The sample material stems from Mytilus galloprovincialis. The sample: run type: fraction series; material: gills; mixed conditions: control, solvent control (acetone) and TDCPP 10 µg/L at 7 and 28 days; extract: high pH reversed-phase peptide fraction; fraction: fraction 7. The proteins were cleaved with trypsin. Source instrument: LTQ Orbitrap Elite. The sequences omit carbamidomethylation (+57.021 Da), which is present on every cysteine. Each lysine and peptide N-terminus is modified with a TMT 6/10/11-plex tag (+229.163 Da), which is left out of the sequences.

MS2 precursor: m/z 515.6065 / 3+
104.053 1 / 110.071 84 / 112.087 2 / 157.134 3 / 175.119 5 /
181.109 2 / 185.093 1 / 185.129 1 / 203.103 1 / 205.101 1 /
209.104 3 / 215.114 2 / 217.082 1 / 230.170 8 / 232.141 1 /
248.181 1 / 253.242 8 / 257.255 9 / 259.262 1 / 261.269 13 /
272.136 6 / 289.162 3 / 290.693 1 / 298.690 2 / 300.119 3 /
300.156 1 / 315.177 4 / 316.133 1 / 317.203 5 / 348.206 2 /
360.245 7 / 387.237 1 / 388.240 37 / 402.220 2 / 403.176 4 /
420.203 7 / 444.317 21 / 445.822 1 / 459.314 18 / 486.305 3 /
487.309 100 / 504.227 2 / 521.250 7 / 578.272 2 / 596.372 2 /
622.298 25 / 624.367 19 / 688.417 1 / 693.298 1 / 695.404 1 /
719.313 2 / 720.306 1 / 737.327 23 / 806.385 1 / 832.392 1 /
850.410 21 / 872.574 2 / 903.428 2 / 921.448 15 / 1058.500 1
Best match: SAVHALDTTMGGR
Confidence in the match: 99%
Modified residues: only the fixed ones; Elemental formula: C61[13C]4H110N19[15N]O21S; Calculated monoisotopic mass: 1543.7980 Da; Error: -0.2 ppm; Matched intensity: 84%; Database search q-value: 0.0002; Source protein: Anaphase-promoting complex subunit 4-like WD40 domain-containing protein (MGAL_10B028271, A0A8B6BXY5); Location: 315-327; Order not fixed by the main ion series: none
Annotation: 487.309 (b3+); 110.071 (imm(H)); 388.240 (b2+); 622.298 (y6+); 737.327 (y7+); 850.410 (y8+); 624.367 (b4+); 459.314 (a3+); 921.448 (y9+); 230.170 (tag ion); 521.250 (y5+); 420.203 (y4+); 360.245 (a2+); 272.136 (y3-NH3+); 317.203 (b1+); 175.119 (y1+); 403.176 (y4-NH3+); 289.162 (y3+); 157.134 (internal AL-CO); 209.104 (internal HA); 596.372 (a4+); 903.428 (y9-H2O+); 719.313 (y7-H2O+); 504.227 (y5-NH3+); 348.206 (b5++); 181.109 (internal HA-CO); 112.087 (imm(R-NH3)); 215.114 (y2-NH3+); 832.392 (y8-H2O+); 1058.500 (y10+); 217.082 (internal DT); 104.053 (imm(M)); 203.103 (internal TT); 300.156 (internal ALD); 185.093 (internal TT-H2O); 720.306 (y7-NH3+); 695.404 (b5+); 232.141 (y2+); 185.129 (internal AL)